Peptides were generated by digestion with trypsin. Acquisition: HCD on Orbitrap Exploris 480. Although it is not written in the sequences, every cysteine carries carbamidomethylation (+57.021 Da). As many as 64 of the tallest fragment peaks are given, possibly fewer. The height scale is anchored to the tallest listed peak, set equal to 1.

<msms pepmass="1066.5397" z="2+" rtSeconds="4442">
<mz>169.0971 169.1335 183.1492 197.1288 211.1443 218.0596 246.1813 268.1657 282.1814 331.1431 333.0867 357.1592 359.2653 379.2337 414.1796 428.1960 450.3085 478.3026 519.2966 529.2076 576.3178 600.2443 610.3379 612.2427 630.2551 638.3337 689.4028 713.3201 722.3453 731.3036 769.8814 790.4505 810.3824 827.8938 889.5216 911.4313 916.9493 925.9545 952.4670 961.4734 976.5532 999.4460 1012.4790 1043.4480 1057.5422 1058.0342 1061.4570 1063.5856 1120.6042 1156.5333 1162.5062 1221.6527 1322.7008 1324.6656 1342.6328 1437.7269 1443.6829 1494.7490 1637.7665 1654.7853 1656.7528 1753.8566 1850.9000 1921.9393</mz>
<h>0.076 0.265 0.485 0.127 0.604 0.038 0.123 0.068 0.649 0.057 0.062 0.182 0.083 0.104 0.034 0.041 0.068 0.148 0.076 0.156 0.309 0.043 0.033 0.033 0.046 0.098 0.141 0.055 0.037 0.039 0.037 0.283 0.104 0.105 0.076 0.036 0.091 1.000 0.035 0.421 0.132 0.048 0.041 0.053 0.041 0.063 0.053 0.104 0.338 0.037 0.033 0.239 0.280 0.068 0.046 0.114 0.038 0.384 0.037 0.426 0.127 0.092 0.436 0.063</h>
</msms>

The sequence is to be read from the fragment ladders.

Precursor (2+) at m/z 1066.5397: neutral mass 2131.065 Da.

y ladder (C-terminus first), start = water + proton (19.018):
y2 246.1813: +227.1635 = perhaps K + V (order unknown)
y3 359.2653: +113.0840 = L/I
y4 519.2966: +160.0313 = C(+57.02)
y5 576.3178: +57.0212 = G
y6 689.4028: +113.0850 = L/I
y7 790.4505: +101.0477 = T
y8 889.5216: +99.0711 = V
y9 976.5532: +87.0316 = S
y10 1063.5856: +87.0324 = S
y11 1120.6042: +57.0186 = G
y12 1221.6527: +101.0485 = T
y13 1322.7008: +101.0481 = T
y14 1437.7269: +115.0261 = D
y15 1494.7490: +57.0221 = G
y16 1654.7853: +160.0363 = C(+57.02)
y17 1753.8566: +99.0713 = V
y18 1850.9000: +97.0434 = P
y19 1921.9393: +71.0393 = A
What is left from the last y ion to MH+: 210.13 = perhaps L/I + P (order unknown)

b series read N-terminus first; origin at a proton (1.007):
b2 211.1443: +210.1370 = perhaps L/I + P (order unknown)
b3 282.1814: +71.0371 = A
b4 379.2337: +97.0523 = P
b5 478.3026: +99.0689 = V
b6 638.3337: +160.0311 = C(+57.02)
b8 810.3824: +172.0487 = perhaps D + G (order unknown)
b9 911.4313: +101.0489 = T
b10 1012.4790: +101.0477 = T
b12 1156.5333: +144.0543 = perhaps G + S (order unknown)
b14 1342.6328: +186.0995 = perhaps S + V (order unknown)
b15 1443.6829: +101.0501 = T

Combined: (210.1370 Da)APVCGDTTGSSVTLGCL(227.1635 Da). These steps give only the mass of each gap. L = Leu or Ile.

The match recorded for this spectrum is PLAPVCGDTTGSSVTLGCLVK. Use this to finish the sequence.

- PL: calculated 210.137, observed 210.1370
- VK: calculated 227.163, observed 227.1635
The whole peptide comes to 2131.065 Da, against 2131.065 measured.

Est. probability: 99%
Peaks accounted for: 246.1813 -> y2 | 359.2653 -> y3 | 519.2966 -> y4 | 576.3178 -> y5 | 689.4028 -> y6 | 790.4505 -> y7 | 889.5216 -> y8 | 976.5532 -> y9 | 1063.5856 -> y10 | 1120.6042 -> y11 | 1221.6527 -> y12 | 1322.7008 -> y13 | 1437.7269 -> y14 | 1494.7490 -> y15 | 1654.7853 -> y16 | 827.8938 -> y16^2 | 1753.8566 -> y17 | 1850.9000 -> y18 | 925.9545 -> y18^2 | 1921.9393 -> y19 | 961.4734 -> y19^2 | 211.1443 -> b2 | 282.1814 -> b3 | 379.2337 -> b4 | 478.3026 -> b5 | 638.3337 -> b6 | 810.3824 -> b8 | 911.4313 -> b9 | 1012.4790 -> b10 | 1156.5333 -> b12 | 1342.6328 -> b14 | 1443.6829 -> b15 | 1637.7665 -> y16-NH3 | 916.9493 -> y18-H2O^2 | 952.4670 -> y19-H2O^2 | 183.1492 -> a2 | 450.3085 -> a5 | 610.3379 -> a6 | 1057.5422 -> precursor-H2O^2 | 1058.0342 -> precursor-NH3^2 | 169.0971 -> internal AP | 169.1335 -> internal PV-CO | 197.1288 -> internal PV | 218.0596 -> internal CG | 268.1657 -> internal APV | 331.1431 -> internal LGC | 333.0867 -> internal CGD | 357.1592 -> internal PVC | 414.1796 -> internal PVCG | 428.1960 -> internal APVC | 529.2076 -> internal PVCGD | 630.2551 -> internal PVCGDT